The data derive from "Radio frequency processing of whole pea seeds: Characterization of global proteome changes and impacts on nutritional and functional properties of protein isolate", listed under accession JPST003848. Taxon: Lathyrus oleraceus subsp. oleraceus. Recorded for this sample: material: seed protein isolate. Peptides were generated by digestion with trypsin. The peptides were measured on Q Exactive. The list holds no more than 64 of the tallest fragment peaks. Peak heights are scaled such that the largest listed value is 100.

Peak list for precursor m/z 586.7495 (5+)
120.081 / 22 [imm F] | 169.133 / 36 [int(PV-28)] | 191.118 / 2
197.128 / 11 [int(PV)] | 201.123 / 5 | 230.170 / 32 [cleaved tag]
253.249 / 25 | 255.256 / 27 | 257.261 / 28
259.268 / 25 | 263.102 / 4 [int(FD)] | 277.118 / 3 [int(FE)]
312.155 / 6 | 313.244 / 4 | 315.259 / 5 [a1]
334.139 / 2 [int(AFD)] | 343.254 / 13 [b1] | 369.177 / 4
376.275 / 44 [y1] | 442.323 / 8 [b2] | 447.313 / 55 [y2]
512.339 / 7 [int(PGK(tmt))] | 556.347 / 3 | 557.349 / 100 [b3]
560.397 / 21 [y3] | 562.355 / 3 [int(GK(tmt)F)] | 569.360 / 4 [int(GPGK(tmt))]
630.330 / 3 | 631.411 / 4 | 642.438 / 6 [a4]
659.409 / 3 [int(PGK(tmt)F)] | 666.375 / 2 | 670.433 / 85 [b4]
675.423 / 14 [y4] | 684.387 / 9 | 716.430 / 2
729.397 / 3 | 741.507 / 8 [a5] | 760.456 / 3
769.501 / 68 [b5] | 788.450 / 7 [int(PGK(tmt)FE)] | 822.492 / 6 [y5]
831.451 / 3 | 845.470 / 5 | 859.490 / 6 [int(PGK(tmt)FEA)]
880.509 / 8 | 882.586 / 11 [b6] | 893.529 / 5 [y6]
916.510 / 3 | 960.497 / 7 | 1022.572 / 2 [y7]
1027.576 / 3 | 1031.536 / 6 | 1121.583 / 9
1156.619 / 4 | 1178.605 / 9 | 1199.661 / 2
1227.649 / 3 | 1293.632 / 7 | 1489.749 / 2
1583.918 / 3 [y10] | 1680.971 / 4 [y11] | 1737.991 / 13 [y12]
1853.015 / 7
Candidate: (tmt)-LVDLVIPVNGPGK(tmt)FEAFDLAK(tmt), 90%
Modifications: a TMT 6/10/11-plex tag on the N-terminus, a TMT 6/10/11-plex tag on K13 and a TMT 6/10/11-plex tag on K21
Formula: C130[13C]12H228N27[15N]3O35
Mass error: -6.3 ppm
Matched intensity: 72%
Backbone bonds with an ion: 16 of 20
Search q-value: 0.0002
Residues the ladder does not order: P7-N9, G12-F14